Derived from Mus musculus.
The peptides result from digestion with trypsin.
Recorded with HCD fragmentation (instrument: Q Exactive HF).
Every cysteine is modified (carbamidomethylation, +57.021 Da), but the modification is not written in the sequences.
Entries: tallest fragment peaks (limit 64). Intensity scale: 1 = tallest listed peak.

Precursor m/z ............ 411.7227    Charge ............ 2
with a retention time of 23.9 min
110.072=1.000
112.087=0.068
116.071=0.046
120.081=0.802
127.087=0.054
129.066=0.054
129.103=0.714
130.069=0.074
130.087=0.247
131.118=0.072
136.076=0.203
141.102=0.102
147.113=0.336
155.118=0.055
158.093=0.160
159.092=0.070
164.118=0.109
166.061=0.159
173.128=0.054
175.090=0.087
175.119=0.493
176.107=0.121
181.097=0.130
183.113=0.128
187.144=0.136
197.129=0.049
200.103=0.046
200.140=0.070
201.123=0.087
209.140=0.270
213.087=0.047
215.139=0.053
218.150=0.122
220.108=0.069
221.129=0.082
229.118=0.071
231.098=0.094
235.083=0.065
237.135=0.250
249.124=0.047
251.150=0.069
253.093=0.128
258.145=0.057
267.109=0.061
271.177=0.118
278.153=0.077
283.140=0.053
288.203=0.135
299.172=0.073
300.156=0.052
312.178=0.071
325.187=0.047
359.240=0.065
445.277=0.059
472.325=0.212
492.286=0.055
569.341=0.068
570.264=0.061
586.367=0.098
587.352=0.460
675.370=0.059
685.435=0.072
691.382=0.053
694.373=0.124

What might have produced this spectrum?
FTELNAK (confidence 0.95)

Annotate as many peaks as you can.
imm F 120.081, y1-18 129.103, y1-17 130.087, y1 147.113, y2-18 200.140, y2-17 201.123, y2 218.150, a2 221.129, b2 249.124, y4 445.277, y6 675.370

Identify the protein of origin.
Nesprin-2 (Syne2, Q6ZWQ0), residues 4388 to 4394.

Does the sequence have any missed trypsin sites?
None present.

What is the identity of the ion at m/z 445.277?
The ion y4 gives the peak at m/z 445.277; it corresponds to the last 4 residues (LNAK), charge 1+.